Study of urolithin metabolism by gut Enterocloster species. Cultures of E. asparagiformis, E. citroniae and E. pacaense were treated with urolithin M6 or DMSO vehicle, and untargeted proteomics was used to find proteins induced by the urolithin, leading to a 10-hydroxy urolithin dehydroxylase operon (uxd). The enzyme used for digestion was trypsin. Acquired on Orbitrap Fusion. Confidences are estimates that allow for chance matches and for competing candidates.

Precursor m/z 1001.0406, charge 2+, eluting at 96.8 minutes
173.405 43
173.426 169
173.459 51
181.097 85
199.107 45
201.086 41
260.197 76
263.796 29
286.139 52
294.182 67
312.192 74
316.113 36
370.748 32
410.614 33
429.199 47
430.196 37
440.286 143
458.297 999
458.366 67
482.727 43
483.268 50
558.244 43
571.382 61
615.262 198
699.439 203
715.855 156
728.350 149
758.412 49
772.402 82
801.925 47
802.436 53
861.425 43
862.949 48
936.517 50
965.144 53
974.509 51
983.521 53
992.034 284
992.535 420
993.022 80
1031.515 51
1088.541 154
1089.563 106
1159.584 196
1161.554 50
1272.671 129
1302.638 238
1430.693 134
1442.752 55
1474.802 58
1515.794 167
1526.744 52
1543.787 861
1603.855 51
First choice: EGVIQNYNRIDGAIPTIK, highly likely, 90%
PTMs: none | Molecular formula: C88H145N25O28 | Mass error: -1.2 ppm | Share of listed intensity explained: 66% | Backbone bonds with an ion: 8 of 17 | Precursor neutral mass: 2000.067 Da
Identified fragments: y4 458.297 | b14 1543.787 | parent-NH3(2+) 992.535 | parent-H2O(2+) 992.034 | b11 1302.638 | y7 699.439 | a14 1515.794 | b13(2+) 715.855 | y4-H2O 440.286 | b13 1430.693 | internal PT-H2O 181.097 | b14(2+) 772.402 | y2 260.197 | internal IPT 312.192 | internal IPT-H2O 294.182 | y5 571.382 | y13 1474.802 | b3 286.139 | b14-NH3 1526.744 | y17(2+) 936.517 | y14(2+) 801.925 | internal PT 199.107